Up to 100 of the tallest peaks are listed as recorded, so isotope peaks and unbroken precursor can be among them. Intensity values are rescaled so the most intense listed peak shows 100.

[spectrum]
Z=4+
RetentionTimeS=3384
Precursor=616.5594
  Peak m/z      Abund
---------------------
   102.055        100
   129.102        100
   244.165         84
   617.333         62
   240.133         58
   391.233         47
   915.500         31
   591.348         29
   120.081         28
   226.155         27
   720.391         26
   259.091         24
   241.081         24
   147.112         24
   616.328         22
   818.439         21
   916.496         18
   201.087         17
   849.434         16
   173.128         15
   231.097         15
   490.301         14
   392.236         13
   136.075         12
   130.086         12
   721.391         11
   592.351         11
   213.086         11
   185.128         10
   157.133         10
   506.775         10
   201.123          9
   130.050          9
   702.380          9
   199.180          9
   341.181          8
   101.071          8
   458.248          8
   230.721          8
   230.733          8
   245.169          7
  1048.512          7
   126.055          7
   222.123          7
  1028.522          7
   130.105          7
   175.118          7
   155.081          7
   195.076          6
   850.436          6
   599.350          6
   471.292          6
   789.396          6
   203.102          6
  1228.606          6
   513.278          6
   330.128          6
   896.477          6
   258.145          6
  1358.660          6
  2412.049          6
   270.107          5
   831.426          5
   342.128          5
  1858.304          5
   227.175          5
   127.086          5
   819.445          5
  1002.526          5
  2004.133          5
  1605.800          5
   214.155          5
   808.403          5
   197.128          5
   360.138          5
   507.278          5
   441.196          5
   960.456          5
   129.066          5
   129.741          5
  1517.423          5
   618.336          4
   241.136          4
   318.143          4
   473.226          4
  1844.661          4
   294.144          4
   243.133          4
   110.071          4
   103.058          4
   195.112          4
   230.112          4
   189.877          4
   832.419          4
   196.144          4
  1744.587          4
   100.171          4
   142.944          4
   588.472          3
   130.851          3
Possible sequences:
* EKPKSDKTEEIAEEEETVFPK (0.90)
Mods: none
Formula: C107H171N25O41
Explained intensity: 64%
Bond coverage: 8 of 20
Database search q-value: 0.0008
From protein: Nucleolar RNA helicase 2 (DDX21, Q9NR30)
Location: 34-54
Protein's organism: Homo sapiens
Observed mass: 2462.208 Da
Stretches of unproven order: E1-K2, P3-E14
Fragment assignments: 102.06 a1, 103.06 a1+i, 120.08 imm(F), 129.10 y1-H2O, 130.09 y1-NH3, 147.11 y1, 157.13 IA-CO internal, 173.13 TV-CO internal, 185.13 IA internal, 201.09 AE internal, 201.12 TV internal, 203.10 TE-CO internal, 213.09 TE-H2O internal, 226.16 y2-H2O, 231.10 TE internal, 240.13 b2-H2O, 241.08 EE-H2O internal, 241.14 b2-H2O+i, 243.13 EI internal, 244.17 y2, 245.17 y2+i, 258.15 b2, 259.09 EE internal, 330.13 AEE internal, 342.13 TEE-H2O internal, 360.14 TEE internal, 391.23 y3, 392.24 y3+i, 473.23 TEEI internal, 490.30 y4, 591.35 y5, 592.35 y5+i, 702.38 y6-H2O, 720.39 y6, 721.39 y6+i, 831.43 y7-H2O, 849.43 y7, 850.44 y7+i, 896.48 b8-H2O, 960.46 y8-H2O

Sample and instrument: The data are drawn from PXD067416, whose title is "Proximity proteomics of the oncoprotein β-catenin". The analysed material came from Homo sapiens. Digested with trypsin. Fragmentation was carried out by HCD, with LTQ Orbitrap Velos as the instrument.